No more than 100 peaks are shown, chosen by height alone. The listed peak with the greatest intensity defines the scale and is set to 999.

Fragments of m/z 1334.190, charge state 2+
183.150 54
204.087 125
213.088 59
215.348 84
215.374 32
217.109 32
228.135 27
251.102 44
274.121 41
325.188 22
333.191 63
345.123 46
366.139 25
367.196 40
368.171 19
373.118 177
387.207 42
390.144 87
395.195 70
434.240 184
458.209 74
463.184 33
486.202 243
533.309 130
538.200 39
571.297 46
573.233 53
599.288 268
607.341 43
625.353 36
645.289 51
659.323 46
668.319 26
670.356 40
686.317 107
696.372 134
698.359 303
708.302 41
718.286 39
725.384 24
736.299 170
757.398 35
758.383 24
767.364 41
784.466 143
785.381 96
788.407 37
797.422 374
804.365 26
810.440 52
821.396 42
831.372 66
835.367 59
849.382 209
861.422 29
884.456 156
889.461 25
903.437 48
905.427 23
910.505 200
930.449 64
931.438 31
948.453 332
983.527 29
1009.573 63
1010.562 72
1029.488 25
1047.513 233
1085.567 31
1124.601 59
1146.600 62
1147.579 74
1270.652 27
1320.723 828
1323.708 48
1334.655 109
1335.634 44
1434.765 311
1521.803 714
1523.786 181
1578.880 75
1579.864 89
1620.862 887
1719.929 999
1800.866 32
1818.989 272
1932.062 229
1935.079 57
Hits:
#1 YSPDC[Carbamidomethyl]ILVVVSNPVDVLTYVTWK - 99%
Bonds covered: 17 of 22; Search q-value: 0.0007; Species: Danio rerio; Measured neutral mass: 2666.365 Da
Fragment matches:
213.088	int PD
251.102	b2
274.121	int C[Carbamidomethyl]I
333.191	y2
373.118	int PDC[Carbamidomethyl]
387.207	int C[Carbamidomethyl]IL
434.240	y3
463.184	b4
486.202	int PDC[Carbamidomethyl]I
533.309	y4
599.288	int PDC[Carbamidomethyl]IL
625.353	int PVDVLT
696.372	y5
698.359	int PDC[Carbamidomethyl]ILV
708.302	a6
718.286	b6-H2O
736.299	b6
797.422	y6
831.372	b7-H2O
849.382	b7
910.505	y7
930.449	b8-H2O
948.453	b8
1009.573	y8
1047.513	b9
1124.601	y9
1146.600	b10
1320.723	y11
1434.765	y12
1521.803	y13
1620.862	y14
1719.929	y15
1818.989	y16

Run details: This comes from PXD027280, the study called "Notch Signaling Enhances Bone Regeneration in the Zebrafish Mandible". Species of origin: Danio rerio. Experimental condition: material: regenerating mandible tissue. Enzyme used for proteolysis: trypsin. Instrument | Q Exactive HF. These are deconvoluted peaks, so an ion of higher charge, the precursor included, can appear at its 1+ m/z.